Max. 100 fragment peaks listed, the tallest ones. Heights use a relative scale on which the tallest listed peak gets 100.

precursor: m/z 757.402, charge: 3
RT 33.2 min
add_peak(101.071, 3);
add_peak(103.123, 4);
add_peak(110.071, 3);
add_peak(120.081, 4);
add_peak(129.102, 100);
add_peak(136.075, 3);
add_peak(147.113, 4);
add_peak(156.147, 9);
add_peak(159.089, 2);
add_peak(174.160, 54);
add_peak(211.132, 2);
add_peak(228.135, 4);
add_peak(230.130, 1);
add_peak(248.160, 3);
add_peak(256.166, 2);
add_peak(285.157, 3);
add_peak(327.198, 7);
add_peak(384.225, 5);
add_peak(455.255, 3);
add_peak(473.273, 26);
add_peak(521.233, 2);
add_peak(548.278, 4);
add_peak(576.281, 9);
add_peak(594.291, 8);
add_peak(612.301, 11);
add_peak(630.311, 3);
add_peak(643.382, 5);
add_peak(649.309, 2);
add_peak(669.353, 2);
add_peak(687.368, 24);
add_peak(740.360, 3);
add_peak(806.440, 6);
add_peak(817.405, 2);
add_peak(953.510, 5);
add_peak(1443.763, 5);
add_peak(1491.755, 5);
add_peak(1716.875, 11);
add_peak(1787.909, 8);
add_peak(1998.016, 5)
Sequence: VGVQVAPQHNTSVFYGIPQTK 99%
Formula: C103H160N28O30
Bonds covered: 11 of 20
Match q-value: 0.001
Assignments: 147.113 [y1]; 248.160 [y2]; 473.273 [y4]; 643.382 [y6]; 806.440 [y7]; 953.510 [y8]; 1491.755 [y13]; 1716.875 [y15]; 1787.909 [y16]; 256.166 [b3]; 384.225 [b4]; 228.135 [y4-H2O++]; 1998.016 [y18-NH3]; 129.102 [a2]; 285.157 [int GVQ]; 101.071 [immonium Q]; 110.071 [immonium H]; 120.081 [immonium F]; 136.075 [immonium Y]

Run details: Peptides were produced with trypsin as the protease.